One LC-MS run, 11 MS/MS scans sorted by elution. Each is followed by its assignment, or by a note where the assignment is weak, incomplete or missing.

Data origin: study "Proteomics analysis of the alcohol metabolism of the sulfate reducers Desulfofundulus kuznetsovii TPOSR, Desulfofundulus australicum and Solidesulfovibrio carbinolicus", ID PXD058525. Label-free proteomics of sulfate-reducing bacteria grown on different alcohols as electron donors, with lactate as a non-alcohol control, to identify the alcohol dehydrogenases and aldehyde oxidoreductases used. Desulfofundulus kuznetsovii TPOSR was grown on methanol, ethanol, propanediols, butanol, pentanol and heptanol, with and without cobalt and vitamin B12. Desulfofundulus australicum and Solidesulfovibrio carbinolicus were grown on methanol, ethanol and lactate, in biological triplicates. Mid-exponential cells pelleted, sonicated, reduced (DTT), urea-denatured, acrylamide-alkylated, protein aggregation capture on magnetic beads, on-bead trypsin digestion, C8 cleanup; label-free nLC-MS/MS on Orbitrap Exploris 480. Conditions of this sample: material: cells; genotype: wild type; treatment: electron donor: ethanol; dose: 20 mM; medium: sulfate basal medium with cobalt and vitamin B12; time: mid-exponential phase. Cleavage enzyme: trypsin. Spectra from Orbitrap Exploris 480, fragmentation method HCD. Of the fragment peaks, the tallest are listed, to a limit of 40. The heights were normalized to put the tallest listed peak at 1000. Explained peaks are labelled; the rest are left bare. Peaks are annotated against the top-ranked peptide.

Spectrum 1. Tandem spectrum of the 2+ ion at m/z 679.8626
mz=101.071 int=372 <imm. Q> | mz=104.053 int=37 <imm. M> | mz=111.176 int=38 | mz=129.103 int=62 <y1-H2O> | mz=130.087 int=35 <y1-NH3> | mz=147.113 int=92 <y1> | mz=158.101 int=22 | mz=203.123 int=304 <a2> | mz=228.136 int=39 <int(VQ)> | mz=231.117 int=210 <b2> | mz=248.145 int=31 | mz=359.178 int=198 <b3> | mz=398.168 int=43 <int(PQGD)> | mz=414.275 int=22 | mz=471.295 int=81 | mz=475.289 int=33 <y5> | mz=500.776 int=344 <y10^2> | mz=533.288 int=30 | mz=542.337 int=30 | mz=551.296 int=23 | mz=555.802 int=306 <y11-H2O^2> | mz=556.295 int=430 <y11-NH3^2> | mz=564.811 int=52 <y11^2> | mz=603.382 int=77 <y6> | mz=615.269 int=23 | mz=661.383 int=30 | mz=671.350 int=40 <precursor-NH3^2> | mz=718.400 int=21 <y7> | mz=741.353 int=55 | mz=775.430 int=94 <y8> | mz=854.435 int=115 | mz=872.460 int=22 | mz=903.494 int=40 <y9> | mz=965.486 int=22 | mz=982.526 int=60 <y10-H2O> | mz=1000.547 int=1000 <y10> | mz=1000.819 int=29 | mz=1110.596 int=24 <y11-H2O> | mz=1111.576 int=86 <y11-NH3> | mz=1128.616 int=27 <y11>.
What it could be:
* MVQPQGDKGSAIK | 99%
PTMs: none
Monoisotopic mass: 1357.7024 Da
Order not fixed by the main ion series: M1-V2, G9-I12

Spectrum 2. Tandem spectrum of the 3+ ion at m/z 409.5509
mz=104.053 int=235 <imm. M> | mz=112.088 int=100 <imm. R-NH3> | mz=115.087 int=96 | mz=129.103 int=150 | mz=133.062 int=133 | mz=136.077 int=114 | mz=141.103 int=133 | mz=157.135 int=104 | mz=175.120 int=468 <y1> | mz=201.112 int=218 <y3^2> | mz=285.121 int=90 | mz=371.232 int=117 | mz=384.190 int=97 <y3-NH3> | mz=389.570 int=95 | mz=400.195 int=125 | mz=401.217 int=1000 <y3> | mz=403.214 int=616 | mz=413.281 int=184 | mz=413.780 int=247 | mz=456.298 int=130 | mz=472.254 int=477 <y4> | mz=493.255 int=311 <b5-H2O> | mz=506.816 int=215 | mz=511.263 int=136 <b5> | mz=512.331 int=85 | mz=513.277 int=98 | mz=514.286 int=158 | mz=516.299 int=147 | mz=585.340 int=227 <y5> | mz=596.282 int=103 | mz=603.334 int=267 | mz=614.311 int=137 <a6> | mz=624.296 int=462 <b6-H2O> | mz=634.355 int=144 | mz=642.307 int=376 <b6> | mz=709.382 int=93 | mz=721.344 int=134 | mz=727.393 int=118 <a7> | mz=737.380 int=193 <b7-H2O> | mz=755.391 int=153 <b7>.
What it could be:
* EARPGMLAPER | 99%
PTMs: none
Monoisotopic mass: 1225.6237 Da
Order not fixed by the main ion series: E1-G5, P9-E10

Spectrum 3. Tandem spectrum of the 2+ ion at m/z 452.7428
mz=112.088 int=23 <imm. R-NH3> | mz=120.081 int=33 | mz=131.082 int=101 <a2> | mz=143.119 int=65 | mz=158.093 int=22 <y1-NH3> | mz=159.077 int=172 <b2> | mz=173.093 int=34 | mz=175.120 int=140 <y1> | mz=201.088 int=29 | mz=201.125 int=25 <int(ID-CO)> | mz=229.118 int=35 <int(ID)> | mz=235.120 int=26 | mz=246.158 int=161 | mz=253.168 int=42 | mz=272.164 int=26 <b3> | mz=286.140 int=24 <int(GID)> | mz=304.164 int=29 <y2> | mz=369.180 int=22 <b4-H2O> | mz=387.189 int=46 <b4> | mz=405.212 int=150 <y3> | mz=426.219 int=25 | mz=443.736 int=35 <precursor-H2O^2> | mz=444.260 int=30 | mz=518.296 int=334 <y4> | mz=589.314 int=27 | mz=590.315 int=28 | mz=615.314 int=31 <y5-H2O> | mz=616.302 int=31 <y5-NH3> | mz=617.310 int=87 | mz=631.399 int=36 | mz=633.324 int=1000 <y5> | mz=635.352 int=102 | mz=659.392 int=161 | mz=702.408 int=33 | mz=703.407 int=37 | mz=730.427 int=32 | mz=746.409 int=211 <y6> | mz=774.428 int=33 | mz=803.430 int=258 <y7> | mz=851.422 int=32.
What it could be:
* TGIDLTER | 99%
PTMs: none
Monoisotopic mass: 903.4662 Da
Order not fixed by the main ion series: none

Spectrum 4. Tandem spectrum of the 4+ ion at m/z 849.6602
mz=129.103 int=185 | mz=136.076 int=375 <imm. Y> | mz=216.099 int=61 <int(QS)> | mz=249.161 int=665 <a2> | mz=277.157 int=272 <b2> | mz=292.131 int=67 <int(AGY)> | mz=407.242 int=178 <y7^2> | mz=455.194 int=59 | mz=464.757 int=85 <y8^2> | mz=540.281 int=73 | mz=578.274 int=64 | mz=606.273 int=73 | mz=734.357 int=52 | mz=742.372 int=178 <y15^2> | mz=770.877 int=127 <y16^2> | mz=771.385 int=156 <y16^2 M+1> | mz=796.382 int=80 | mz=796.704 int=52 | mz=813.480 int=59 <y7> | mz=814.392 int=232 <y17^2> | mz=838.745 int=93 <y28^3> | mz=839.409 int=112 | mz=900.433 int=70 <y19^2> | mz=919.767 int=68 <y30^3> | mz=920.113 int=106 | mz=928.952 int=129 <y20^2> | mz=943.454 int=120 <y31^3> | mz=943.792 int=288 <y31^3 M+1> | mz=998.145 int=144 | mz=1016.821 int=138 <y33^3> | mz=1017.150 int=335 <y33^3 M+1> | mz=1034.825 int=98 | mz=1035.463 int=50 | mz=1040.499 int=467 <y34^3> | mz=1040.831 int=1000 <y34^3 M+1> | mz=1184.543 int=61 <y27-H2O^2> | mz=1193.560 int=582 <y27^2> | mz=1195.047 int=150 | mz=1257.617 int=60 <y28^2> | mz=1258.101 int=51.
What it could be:
* YIAGYAGWKPSSGGGSGTASGPASGGADDGQSPLRR | 90%
PTMs: none
Monoisotopic mass: 3394.5927 Da
Order not fixed by the main ion series: Y1-I2, G4-Y5, G7-W8, P10-S16, T18-A19, P22-D28, G30-R36

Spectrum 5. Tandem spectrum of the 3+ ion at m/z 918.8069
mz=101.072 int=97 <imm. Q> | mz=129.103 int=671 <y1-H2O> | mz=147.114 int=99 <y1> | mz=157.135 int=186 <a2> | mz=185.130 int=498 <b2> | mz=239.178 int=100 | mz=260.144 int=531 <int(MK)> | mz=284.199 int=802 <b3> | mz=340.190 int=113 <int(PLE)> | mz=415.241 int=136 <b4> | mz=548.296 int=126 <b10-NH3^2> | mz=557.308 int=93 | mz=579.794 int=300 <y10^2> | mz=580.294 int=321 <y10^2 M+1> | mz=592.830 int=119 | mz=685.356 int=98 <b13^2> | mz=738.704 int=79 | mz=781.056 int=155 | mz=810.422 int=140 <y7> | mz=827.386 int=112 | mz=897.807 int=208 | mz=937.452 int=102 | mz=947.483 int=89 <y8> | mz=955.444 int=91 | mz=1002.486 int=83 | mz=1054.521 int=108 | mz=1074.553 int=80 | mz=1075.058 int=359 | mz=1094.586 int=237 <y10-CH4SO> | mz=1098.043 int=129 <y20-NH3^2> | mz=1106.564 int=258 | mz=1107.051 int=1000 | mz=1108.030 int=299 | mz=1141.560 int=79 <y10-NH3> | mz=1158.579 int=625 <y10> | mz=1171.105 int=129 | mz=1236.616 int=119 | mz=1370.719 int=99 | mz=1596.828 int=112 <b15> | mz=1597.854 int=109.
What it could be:
* ALVMKPLETEAADQVPNHGFAM[+15.9949]QLK | 90%
PTMs: oxidation on M22
Monoisotopic mass: 2753.3881 Da
Order not fixed by the main ion series: A1-L2, K5-D13, Q14-V15, P16-N17, G19-L24

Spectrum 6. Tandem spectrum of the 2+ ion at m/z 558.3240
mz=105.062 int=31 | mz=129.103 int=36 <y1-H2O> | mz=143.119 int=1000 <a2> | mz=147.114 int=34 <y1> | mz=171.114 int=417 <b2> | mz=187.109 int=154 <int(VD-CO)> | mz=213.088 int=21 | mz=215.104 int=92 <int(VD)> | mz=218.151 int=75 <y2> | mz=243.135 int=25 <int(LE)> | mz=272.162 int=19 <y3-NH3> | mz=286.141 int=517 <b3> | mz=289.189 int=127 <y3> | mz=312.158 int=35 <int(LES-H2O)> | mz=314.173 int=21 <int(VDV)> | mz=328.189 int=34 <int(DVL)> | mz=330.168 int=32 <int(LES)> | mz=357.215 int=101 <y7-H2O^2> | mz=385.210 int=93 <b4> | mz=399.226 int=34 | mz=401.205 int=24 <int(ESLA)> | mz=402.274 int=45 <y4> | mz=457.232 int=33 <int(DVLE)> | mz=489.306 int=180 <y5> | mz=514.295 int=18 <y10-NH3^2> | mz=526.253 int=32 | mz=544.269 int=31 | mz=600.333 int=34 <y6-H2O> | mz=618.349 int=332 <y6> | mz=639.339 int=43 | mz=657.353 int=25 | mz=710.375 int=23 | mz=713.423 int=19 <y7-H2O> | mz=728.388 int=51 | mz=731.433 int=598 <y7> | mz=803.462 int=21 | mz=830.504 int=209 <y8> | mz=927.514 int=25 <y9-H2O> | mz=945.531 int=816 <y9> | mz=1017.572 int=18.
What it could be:
* AVDVLESLAAK | 99%
PTMs: none
Monoisotopic mass: 1114.6234 Da
Order not fixed by the main ion series: A1-V2

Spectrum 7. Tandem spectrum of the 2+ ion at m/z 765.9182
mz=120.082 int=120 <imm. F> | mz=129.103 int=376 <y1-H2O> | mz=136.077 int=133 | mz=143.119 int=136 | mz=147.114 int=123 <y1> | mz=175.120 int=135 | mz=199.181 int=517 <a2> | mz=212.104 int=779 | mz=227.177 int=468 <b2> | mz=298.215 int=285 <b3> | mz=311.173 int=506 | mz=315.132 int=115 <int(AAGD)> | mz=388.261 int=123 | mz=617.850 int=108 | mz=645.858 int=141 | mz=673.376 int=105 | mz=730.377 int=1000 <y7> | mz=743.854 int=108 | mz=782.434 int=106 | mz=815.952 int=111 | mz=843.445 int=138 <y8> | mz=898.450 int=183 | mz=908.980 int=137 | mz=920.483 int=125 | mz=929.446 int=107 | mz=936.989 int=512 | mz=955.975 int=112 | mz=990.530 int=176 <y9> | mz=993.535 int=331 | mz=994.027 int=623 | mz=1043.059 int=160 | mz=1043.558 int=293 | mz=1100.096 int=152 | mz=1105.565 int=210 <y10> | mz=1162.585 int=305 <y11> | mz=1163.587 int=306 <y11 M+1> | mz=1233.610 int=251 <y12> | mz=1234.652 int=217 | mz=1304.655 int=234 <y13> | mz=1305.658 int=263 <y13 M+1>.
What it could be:
* ILAAGDFLPAQATDK | 99%
PTMs: none
Monoisotopic mass: 1529.8090 Da
Order not fixed by the main ion series: P9-D14

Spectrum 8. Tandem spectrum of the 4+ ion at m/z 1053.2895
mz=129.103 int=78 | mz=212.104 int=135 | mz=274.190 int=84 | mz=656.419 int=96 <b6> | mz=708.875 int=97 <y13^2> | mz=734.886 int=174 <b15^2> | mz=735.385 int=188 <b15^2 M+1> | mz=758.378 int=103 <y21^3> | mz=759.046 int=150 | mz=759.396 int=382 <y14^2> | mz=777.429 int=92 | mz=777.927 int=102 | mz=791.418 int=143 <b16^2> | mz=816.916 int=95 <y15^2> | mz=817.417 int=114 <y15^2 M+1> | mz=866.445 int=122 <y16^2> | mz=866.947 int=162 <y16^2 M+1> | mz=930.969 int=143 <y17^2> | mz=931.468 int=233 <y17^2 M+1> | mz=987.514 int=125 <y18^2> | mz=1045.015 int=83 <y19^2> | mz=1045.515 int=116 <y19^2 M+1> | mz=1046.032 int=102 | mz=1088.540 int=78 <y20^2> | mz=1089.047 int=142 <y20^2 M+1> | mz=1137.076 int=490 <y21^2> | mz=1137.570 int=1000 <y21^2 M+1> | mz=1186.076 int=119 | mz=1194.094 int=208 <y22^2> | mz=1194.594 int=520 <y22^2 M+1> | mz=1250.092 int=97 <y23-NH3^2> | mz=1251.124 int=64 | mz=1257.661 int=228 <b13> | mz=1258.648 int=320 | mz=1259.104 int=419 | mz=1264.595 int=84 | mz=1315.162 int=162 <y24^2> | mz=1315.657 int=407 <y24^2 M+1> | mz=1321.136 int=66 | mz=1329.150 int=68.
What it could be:
* MKIGIIGGSGLDDPNILENPSDIEVDTPYGAPNSTLRQGR | 90%
PTMs: none
Monoisotopic mass: 4209.1012 Da
Order not fixed by the main ion series: M1-I6, G7-D13, P14-N15, L17-E18, P28-R40

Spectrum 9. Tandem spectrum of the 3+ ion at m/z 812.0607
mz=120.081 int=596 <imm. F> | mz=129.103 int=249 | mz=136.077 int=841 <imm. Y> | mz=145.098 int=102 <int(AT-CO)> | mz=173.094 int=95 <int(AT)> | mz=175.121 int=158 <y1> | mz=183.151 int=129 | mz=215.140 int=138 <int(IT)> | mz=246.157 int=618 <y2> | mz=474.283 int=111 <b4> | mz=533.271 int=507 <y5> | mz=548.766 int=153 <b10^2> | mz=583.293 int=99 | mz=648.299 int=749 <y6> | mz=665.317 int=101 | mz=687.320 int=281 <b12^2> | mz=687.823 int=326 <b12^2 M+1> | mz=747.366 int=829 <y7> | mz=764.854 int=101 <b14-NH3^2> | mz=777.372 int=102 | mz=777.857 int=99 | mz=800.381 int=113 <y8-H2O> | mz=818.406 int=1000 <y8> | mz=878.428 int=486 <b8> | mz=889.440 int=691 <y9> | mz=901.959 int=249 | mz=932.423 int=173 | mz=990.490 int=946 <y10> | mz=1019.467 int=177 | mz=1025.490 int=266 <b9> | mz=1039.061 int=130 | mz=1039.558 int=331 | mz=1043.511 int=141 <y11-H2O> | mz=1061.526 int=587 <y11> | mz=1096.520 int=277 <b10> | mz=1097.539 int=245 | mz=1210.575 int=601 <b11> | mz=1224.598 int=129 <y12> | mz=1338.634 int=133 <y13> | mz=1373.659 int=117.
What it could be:
* GRFITGMDFANYATAAVDTADAR | 99%
PTMs: none
Monoisotopic mass: 2433.1383 Da
Order not fixed by the main ion series: G1-I4, T5-D8, T19-D21

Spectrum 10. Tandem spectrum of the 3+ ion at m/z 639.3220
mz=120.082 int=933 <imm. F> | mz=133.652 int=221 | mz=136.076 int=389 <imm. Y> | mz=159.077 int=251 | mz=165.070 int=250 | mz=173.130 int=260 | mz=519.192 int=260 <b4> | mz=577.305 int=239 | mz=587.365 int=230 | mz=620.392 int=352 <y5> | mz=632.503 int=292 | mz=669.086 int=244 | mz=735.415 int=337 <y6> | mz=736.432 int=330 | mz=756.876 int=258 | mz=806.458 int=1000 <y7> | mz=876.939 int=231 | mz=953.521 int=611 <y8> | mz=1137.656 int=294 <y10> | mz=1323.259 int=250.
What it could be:
* M[+15.9949]QQDPYALFADFVARK | 90%
PTMs: oxidation on M1
Monoisotopic mass: 1914.9298 Da
Order not fixed by the main ion series: M1-D4, P5-Y6, A7-L8, F12-K16

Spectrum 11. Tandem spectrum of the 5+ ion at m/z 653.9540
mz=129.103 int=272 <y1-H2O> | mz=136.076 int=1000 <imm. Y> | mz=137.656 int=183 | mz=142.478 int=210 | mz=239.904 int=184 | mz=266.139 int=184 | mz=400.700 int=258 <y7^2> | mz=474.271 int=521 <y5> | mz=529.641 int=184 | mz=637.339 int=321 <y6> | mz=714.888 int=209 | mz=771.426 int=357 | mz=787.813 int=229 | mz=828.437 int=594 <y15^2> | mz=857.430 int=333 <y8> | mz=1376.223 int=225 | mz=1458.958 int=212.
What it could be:
* IGDVVAEDLTKEQVIDLSEKLIGYYAANAK | 60%